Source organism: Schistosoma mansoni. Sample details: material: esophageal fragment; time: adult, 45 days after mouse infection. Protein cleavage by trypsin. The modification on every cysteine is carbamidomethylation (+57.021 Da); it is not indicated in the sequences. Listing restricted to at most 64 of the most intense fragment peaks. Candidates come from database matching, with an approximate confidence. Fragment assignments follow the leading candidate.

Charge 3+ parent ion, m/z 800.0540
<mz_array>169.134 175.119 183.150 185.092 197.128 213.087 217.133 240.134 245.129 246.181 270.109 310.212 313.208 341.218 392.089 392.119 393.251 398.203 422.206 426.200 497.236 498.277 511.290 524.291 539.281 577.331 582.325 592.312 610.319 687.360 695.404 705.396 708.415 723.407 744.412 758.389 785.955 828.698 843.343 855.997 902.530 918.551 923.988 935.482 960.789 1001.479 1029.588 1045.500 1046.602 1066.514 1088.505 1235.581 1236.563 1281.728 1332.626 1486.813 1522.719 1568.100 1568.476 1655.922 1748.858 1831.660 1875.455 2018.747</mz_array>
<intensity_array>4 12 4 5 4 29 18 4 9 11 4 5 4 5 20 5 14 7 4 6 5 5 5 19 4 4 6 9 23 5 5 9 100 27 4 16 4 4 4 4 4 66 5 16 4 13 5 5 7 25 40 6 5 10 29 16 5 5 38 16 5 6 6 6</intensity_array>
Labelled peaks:
| m/z | ion |
|---|---|
| 1088.505 | y9 |
| 1332.626 | y11 |
| 723.407 | b8 |
| 1066.514 | b11 |
| 610.319 | b7 |
| 524.291 | y4 |
| 935.482 | b10 |
| 758.389 | y6 |
| 393.251 | y3 |
| 1001.479 | y8 |
| 246.181 | y2 |
| 705.396 | b8-H2O |
| 592.312 | b7-H2O |
| 582.325 | a7 |
| 1235.581 | y10 |
| 687.360 | y5 |
| 511.290 | a6 |
| 695.404 | a8 |
| 341.218 | internal GVAL |
| 270.109 | internal GPD |
| 539.281 | b6 |
| 197.128 | y3 2+ |
| 422.206 | b5-H2O |
Ranking:
1. IGPDGVALPDMPFSNEAYMFVK: 0.99
Molecular formula: C110H164N24O32S2
Calculated mass: 2397.1385 Da
Cleavages seen: 13 of 21
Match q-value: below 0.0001
From protein: Staphylococcal nuclease domain-containing protein (A0A5K4F452)
Taxon: Schistosoma mansoni
Observed mass: 2397.140 Da
Order taken from the database: I1-V6, P9-D10, N15-E16, V21-K22
Probable second peptide in the scan: RRPWPLIFGTGFGLGM[+15.9949]GISNCNNDFKQPLPLVSHR [z=5] - y1 175.119, b2 313.208, y4 498.277, y6 708.415, y8 918.551, b11 1281.728, b15 1655.922